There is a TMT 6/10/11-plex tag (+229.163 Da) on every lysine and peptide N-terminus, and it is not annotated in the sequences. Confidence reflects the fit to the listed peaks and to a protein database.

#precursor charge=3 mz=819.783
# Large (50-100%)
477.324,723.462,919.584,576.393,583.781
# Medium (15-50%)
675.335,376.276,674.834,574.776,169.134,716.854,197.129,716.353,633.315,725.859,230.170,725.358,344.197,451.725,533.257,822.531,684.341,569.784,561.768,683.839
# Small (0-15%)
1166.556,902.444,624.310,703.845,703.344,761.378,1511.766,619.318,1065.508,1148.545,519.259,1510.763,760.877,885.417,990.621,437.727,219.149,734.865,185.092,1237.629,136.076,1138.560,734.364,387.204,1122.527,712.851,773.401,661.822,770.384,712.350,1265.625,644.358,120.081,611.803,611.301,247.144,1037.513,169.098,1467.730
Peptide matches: {"REEEEYTVTTAPVFVTK": 0.99}
Mods: only the fixed ones | Theoretical neutral mass: 2456.3205 Da | Share of listed intensity explained: 82% | Backbone bonds with an ion: 14 of 16 | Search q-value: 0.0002 | Protein: Titin (sls, Q9I7U4) | Species: Drosophila melanogaster
Peak annotations:
477.324,y2+
723.462,y4+
919.584,y6+
576.393,y3+
583.781,b7++
675.335,b9-H2O++ 13C
376.276,y1+
674.834,b9-H2O++
574.776,b7-H2O++
169.134,internal PV-CO
197.129,internal PV
633.315,b8++
725.859,b10-H2O++ 13C
230.170,whole tag
725.358,b10-H2O++
344.197,internal PVF
451.725,b5++
533.257,b6++
822.531,y5+
684.341,b9++ 13C
683.839,b9++
1166.556,b7+
902.444,b5+
624.310,b8-H2O++
761.378,b11-H2O++ 13C
1065.508,b6+
1148.545,b7-H2O+
760.877,b11-H2O++
885.417,b5-NH3+
990.621,y7+
219.149,internal VF-CO
734.865,b10++ 13C
1237.629,a8+
136.076,imm. Y
1138.560,a7+
734.364,b10++
387.204,b4++
773.401,b4+
1265.625,b8+
644.358,b3+
120.081,imm. F
247.144,internal VF
1037.513,a6+
169.098,internal AP
1467.730,b10+

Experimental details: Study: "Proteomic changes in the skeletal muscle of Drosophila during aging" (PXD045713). Source organism: Drosophila melanogaster. Sample details: run type: fraction series; strain: w1118; material: thorax (skeletal muscle), male; mixed conditions: age 1 week and 8 weeks; fraction: 14. Protease for the digest: trypsin. MS2 spectra: HCD, acquired on Orbitrap Fusion.